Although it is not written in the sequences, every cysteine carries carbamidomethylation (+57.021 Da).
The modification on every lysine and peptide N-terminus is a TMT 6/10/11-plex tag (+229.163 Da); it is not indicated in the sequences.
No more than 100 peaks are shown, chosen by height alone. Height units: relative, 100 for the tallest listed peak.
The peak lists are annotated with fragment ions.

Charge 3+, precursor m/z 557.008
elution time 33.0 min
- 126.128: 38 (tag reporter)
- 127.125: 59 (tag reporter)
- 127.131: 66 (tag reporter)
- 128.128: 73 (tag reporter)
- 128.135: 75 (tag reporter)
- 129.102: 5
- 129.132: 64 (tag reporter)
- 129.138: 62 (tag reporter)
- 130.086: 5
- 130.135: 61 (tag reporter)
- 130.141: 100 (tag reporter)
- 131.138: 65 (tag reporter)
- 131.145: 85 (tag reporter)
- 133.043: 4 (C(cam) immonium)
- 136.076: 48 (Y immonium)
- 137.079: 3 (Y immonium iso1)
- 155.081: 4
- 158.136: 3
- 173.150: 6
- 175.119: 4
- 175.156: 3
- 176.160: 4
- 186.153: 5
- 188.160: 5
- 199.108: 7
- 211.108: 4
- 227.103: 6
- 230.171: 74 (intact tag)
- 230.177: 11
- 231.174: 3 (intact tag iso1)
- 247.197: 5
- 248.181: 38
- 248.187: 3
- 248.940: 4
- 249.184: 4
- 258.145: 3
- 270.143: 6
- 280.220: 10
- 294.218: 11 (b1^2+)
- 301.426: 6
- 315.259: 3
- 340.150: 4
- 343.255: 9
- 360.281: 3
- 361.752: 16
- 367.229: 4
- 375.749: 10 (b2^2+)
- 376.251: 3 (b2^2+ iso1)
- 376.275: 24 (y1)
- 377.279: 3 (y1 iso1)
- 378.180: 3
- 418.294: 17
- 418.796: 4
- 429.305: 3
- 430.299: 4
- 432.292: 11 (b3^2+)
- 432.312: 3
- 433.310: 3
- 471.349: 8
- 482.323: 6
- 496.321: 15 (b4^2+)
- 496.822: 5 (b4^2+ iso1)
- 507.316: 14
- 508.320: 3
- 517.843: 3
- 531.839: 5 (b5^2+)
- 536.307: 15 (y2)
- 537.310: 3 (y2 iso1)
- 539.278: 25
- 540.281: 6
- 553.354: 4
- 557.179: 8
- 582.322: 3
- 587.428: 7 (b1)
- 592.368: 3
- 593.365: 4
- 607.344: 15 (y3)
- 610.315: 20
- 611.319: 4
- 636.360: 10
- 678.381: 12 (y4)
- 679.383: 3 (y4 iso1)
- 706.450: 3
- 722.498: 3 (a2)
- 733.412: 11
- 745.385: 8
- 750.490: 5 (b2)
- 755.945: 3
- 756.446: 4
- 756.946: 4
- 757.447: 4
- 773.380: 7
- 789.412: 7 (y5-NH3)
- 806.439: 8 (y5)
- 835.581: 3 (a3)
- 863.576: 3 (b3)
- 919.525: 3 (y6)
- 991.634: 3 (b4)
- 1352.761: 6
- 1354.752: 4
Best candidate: KYIQAACK
Confidence: almost certain
Not ruled out: nothing close
Mods: only the fixed ones
Molecular formula: C67[13C]12H132N15[15N]3O18S
Theoretical neutral mass: 1668.0001 Da
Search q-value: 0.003
Neutral mass: 1668.002 Da

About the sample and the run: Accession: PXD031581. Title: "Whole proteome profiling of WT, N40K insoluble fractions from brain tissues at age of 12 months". The origin of the sample is Mus musculus. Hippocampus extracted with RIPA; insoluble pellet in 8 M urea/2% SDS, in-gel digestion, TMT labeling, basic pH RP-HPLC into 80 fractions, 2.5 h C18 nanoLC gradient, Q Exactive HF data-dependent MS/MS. Experimental condition: run type: fraction series; material: hippocampus; time: 12 months of age; extract: RIPA-insoluble fraction (8 M urea, 2% SDS); tmt mix: wild type and N40K transgenic; fraction: 36. The digesting enzyme was trypsin. Precursors were fragmented using HCD; instrument: Q Exactive HF.